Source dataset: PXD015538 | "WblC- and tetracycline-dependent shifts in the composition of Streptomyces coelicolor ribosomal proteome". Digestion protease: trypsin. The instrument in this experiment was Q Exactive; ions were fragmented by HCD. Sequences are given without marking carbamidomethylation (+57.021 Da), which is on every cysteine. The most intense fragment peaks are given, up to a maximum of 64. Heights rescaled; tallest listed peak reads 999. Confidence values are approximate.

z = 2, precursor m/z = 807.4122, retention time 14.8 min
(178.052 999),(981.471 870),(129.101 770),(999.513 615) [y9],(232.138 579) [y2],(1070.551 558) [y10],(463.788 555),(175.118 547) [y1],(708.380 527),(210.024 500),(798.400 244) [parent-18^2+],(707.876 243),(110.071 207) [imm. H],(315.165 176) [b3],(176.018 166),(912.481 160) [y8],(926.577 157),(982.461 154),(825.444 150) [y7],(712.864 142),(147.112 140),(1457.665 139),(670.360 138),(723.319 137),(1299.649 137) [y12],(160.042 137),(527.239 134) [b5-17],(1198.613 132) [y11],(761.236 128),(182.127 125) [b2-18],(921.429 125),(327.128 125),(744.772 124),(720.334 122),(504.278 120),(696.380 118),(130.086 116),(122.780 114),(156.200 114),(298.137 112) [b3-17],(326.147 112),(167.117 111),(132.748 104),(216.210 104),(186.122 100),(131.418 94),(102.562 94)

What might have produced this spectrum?
1. KADTQASSHTLLEGR 99%

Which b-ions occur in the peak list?
b3.